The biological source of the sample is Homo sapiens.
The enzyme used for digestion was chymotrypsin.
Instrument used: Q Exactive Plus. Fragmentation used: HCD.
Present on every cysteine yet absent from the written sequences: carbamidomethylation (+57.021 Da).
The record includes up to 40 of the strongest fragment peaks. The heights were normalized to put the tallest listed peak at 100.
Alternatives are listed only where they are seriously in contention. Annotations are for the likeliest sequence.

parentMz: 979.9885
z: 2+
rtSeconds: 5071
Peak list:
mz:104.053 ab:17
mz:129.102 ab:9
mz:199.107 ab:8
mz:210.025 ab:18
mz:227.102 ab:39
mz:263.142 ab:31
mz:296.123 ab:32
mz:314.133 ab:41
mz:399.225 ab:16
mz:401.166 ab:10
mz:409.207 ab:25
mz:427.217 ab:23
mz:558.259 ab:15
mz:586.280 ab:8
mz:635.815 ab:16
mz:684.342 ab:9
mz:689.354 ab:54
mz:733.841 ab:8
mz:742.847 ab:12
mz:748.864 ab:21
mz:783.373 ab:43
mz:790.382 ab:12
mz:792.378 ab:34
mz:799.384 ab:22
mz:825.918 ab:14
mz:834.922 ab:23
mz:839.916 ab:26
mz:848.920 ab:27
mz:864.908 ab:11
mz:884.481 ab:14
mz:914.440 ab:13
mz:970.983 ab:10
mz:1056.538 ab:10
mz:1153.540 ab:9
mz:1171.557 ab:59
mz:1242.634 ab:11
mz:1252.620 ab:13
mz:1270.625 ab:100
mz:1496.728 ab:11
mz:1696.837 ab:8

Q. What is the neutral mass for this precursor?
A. Computed: 1957.962 Da. Method: (m/z − 1.00728) × 2.

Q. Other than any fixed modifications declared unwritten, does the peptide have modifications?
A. The answer is no.

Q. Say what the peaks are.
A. 263.142 y2 +ML; 689.354 y6; 884.481 b7; 1056.538 b9 +GD; 1171.557 b10 +D; 586.280 b10^2+; 1270.625 b11 +V; 635.815 b11^2+; 684.342 b12^2+ +P; 1496.728 b13 +E; 748.864 b13^2+; 792.378 b14^2+ +S; 1696.837 b15 +I; 848.920 b15^2+; 914.440 b16^2+ +M; 1153.540 b10-18; 1252.620 b11-18; 783.373 b14-18^2+; 839.916 b15-18^2+; 1242.634 a11; 970.983 prec-18^2+; 199.107 internal PE-28; 227.102 internal PE; 296.123 internal PES-18; 314.133 internal PES; 401.166 internal VEGD; 427.217 internal PESI; 558.259 internal PESIM; 104.053 Imm-M

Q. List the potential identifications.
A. ELRKEVEGDDVPESIML
Confidence: confident, 99%
Other candidates: none close

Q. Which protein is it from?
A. Heterogeneous nuclear ribonucleoprotein U-like protein 2 (HNRNPUL2, Q1KMD3), residues 574 to 590.

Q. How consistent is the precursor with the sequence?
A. Computed m/z 979.9906, giving -2.1 ppm error.

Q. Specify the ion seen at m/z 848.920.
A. The ion at m/z 848.920 is b15^2+, corresponding to the first 15 residues (ELRKEVEGDDVPESI), charge 2+.